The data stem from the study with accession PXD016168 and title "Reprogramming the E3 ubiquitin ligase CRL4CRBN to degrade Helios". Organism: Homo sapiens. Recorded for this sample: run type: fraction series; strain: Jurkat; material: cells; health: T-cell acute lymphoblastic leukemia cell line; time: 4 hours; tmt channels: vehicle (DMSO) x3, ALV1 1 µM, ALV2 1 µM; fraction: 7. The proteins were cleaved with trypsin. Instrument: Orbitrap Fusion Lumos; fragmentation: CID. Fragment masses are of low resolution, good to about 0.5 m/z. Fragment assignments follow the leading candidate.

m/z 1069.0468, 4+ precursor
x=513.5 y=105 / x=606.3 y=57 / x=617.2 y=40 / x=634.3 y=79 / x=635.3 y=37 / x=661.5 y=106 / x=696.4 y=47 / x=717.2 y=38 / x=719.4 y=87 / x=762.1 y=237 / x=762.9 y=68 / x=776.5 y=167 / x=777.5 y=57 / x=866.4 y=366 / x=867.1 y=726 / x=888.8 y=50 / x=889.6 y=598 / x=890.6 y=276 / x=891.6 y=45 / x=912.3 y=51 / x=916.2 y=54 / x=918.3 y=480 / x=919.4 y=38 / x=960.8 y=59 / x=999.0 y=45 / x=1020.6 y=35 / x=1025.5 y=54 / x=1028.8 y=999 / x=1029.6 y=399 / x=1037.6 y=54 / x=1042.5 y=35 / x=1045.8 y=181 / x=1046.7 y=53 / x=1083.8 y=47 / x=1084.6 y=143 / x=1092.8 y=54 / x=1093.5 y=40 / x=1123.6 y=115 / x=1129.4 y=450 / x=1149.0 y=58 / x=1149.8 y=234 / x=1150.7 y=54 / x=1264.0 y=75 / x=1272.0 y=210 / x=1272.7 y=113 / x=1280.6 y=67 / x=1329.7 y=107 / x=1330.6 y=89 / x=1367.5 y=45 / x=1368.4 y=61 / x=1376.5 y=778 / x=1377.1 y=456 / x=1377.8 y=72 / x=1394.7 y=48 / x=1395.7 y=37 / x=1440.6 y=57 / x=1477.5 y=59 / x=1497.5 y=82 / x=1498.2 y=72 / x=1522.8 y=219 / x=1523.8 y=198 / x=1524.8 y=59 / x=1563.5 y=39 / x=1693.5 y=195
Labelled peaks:
ion	m/z
y8	1025.5
y8++	513.5
y11++	661.5
y15++	866.4
y18++	1028.8
y19++	1092.8
y22++	1264.0
y24++	1376.5
y24+++	918.3
y26++	1497.5
b4	606.3
b5	719.4
b6	776.5
b7	889.6
b9	1149.8
b10	1280.6
b11	1394.7
b12	1522.8
b12++	762.1
b17++	1045.8
b21++	1272.0
b11-NH3	1377.8
b6 isotope	777.5
b7 isotope	890.6
b9 isotope	1150.7
b11 isotope	1395.7
b12 isotope	1523.8
Ranking: {"(+229.16)-AYAALGLPYMNQPQTQLQPQVPGQQPAQPQTHQQMR": 0.90}
Modified residues: a TMT 6/10/11-plex tag on the N-terminus
Calculated mass: 4272.1524 Da
Bonds covered: 14 of 35
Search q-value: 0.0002
Taxon: Homo sapiens
Measured neutral mass: 4272.158 Da